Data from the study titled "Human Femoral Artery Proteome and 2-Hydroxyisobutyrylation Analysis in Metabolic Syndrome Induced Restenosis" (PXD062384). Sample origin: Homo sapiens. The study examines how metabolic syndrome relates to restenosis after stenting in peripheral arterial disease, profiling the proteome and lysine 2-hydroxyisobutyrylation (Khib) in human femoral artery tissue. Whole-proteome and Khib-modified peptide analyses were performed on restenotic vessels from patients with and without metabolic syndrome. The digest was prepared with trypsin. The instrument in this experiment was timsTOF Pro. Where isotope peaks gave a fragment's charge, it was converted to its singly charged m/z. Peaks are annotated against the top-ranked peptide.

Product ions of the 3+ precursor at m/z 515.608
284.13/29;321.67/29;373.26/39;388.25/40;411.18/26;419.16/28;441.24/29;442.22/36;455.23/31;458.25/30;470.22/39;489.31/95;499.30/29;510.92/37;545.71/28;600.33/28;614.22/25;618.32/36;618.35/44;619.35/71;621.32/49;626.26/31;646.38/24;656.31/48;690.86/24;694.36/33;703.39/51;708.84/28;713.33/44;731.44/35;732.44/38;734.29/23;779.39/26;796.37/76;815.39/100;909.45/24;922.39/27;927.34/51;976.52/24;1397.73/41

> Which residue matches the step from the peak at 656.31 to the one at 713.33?
The gap is 57.02, which matches glycine (G), residue mass 57.02.

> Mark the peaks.
- 388.25: y4
- 489.31: y5 +T
- 618.35: y6 +E
- 731.44: y7 +L
- 976.52: y10 +SGT
- 1397.73: y14
- 470.22: b4
- 656.31: b6 +VS
- 713.33: b7 +G
- 600.33: y6-H2O
- 796.37: b8-H2O
- 909.45: b9-H2O
- 455.23: b9-H2O++
- 690.86: b14-H2O++
- 442.22: a4

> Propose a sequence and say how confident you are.
FANHVSGTLETALGK
Match confidence: 99%

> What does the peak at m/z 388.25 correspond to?
m/z 388.25 is identified as y4, representing the last 4 residues (ALGK), charge 1+.

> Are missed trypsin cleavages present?
No.